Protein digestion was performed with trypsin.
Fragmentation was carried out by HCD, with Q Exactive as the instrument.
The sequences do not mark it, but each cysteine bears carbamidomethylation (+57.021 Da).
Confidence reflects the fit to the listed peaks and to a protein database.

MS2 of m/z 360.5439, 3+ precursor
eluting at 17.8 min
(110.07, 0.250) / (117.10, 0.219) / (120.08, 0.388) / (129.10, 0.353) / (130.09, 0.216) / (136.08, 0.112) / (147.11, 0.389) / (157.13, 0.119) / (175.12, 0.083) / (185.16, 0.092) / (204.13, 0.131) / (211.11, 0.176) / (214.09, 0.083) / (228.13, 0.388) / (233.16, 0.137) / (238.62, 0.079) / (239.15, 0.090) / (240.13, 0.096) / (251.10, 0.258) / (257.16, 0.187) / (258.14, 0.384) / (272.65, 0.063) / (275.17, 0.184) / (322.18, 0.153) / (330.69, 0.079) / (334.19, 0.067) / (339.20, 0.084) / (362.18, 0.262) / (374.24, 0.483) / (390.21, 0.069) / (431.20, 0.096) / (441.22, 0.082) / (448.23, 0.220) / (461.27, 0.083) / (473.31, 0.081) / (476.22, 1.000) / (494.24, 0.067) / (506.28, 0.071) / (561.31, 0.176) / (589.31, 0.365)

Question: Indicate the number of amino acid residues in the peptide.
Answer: It has 9 residues.

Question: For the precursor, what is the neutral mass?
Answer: 1078.610 Da, found by subtracting 1.00728 from the m/z and multiplying the difference by 3.

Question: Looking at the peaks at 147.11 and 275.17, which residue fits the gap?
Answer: With a residue mass of 128.06, glutamine (Q) matches the gap of 128.06.

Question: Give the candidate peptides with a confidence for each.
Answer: ELHNLVVQK (confidence 99%)

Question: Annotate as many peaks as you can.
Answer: 147.11 y(1) +K, 275.17 y(2) +Q, 374.24 y(3) +V, 473.31 y(4) +V, 494.24 b(4), 129.10 y(1)-H2O, 130.09 y(1)-NH3, 257.16 y(2)-H2O, 258.14 y(2)-NH3, 362.18 b(3)-H2O, 476.22 b(4)-H2O, 238.62 b(4)-H2O²⁺, 589.31 b(5)-H2O, 228.13 internal NL, 110.07 immonium H

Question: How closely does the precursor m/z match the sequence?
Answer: Referenced to the computed m/z of 360.5451, the error is -3.3 ppm.

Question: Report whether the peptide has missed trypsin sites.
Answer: None were missed.

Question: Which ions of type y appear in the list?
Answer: y1, y2, y3 and y4.